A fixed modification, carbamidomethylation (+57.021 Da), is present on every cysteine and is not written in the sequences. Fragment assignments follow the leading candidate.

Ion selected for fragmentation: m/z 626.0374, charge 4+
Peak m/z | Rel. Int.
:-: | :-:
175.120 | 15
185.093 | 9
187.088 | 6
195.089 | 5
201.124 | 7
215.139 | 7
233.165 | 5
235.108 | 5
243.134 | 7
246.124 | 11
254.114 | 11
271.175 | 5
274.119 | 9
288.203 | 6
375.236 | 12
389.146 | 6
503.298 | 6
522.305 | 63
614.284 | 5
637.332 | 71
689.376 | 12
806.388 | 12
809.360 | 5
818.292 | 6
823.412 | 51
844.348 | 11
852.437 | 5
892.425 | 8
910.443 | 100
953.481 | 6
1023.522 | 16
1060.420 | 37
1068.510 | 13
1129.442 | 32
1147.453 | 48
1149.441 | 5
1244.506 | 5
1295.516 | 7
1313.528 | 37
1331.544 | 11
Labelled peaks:
- 175.120: y1
- 288.203: y2
- 375.236: y3
- 522.305: y4
- 637.332: y5
- 823.412: y6
- 910.443: y7
- 1023.522: y8
- 243.134: b2
- 844.348: b7
- 1060.420: b9
- 1147.453: b10
- 1244.506: b11
- 1331.544: b12
- 271.175: y2-NH3
- 806.388: y6-NH3
- 892.425: y7-H2O
- 1129.442: b10-H2O
- 1313.528: b12-H2O
- 215.139: a2
- 185.093: int SP
- 201.124: int LS
- 235.108: int SF
- 246.124: int SW-CO
- 274.119: int SW
- 389.146: int SWD
Shortlist: {"IEYHADDTDSPSFLSWDFSLR": "99%"}
Modified residues: none | Share of listed intensity explained: 86% | Source protein: Biotin carboxylase (SMACR_09567, A0A8S8ZG96) | Residues: 1112-1132 | Measured neutral mass: 2500.120 Da

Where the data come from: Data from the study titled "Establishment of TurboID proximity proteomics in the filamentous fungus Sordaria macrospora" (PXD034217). The biological material was derived from Sordaria macrospora. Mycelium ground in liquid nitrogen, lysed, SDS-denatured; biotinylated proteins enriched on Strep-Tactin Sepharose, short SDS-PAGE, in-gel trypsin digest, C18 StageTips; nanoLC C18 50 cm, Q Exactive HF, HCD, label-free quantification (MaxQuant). Digested with trypsin. Run on Q Exactive HF. Fragments with a clear isotope pattern were recalculated as singly charged ions.